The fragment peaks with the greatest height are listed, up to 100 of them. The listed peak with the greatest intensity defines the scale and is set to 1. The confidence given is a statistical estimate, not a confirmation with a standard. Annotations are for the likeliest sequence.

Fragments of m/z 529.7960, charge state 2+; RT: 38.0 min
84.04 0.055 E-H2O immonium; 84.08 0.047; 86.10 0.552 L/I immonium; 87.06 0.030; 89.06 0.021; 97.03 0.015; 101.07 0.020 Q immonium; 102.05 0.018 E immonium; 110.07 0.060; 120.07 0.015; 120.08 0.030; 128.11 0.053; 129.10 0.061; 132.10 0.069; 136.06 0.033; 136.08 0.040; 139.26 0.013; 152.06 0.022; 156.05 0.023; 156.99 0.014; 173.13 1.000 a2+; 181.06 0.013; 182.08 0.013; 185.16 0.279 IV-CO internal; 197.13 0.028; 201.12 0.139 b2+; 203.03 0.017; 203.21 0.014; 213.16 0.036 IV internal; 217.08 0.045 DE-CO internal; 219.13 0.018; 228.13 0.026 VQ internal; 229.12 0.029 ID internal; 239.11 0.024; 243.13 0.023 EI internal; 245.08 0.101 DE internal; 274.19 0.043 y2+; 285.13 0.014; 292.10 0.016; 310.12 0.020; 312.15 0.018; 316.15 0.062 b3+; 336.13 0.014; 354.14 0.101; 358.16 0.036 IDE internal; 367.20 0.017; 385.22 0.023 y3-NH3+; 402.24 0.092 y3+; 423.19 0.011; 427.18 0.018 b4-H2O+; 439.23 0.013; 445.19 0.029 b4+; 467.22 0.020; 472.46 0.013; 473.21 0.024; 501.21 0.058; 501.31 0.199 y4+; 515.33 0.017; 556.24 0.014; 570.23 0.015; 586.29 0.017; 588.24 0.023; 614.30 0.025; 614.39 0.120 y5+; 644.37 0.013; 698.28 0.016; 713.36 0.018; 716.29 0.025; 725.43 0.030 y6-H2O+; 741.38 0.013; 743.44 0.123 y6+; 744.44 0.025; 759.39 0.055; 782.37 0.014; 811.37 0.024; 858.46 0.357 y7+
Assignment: SIDEIVQRV
Probability correct: 99%
Modifications: none
Elemental formula: C45H79N13O16
Precursor error: +0.6 ppm
Share of listed intensity explained: 72%
Source protein: E3 ubiquitin-protein ligase TTC3 (TTC3, P53804)

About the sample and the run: The sample is from Homo sapiens. Immunopeptidomes of renal cell carcinoma tumours from 13 patients were profiled to find tumour-specific HLA class I ligands and neoantigens. Patient exome sequencing gave personalised protein databases. Peptides were identified by database search and de novo sequencing, and each tumour's peptides were fractionated and run as a fraction series. The peptides were analyzed without enzymatic digestion. Spectra were acquired on Q Exactive HF.